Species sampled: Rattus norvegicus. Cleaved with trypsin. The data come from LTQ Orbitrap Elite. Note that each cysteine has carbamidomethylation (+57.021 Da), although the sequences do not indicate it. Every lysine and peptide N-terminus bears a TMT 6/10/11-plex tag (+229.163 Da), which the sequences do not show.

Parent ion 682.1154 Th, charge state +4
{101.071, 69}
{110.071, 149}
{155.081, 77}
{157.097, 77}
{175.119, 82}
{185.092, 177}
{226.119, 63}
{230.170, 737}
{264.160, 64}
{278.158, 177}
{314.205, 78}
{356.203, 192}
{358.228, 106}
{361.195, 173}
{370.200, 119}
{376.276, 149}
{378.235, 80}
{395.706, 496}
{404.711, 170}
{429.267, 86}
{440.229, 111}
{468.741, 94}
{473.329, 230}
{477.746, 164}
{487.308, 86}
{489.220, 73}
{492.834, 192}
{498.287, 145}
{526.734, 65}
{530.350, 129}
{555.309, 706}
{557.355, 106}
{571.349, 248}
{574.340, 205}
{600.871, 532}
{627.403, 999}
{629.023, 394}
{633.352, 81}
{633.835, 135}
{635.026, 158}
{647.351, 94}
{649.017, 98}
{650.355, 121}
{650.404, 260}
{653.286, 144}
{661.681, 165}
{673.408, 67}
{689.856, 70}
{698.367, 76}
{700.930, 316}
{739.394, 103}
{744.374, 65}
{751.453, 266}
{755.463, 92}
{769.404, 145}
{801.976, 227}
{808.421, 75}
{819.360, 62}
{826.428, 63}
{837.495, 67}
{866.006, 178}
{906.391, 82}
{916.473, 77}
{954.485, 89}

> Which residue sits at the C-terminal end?
Lysine (K)

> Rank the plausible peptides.
1. QAS(ph)GPSSAGATTTVSEKPGPK - 99%

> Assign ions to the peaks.
376.276	y1
473.329	y2
530.350	y3
627.403	y4
314.205	y4++
492.834	y5++
557.355	y6++
600.871	y7++
650.404	y8++
700.930	y9++
751.453	y10++
801.976	y11++
837.495	y12++
866.006	y13++
358.228	b1
429.267	b2
653.286	b4
498.287	b3-H3PO4
555.309	b4-H3PO4
739.394	b6-H3PO4
819.360	b6-H2O
826.428	b7-H3PO4
906.391	b7-H2O
954.485	b9-H3PO4
155.081	GP internal
157.097	PS-CO internal
185.092	PS internal
487.308	EK internal
574.340	SEK internal
673.408	VSEK internal
101.071	imm. Q
230.170	cleaved tag

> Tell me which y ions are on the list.
y1, y2, y3, y4, y5, y6, y7, y8, y9, y10, y11, y12 and y13.

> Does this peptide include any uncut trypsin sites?
Missed sites: 0.

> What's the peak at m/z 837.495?
That's y12++ at m/z 837.495, in other words the last 12 residues (ATTTVSEKPGPK), charge 2+.

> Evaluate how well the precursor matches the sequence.
The calculated value is m/z 682.1149, and the resulting error is +0.8 ppm.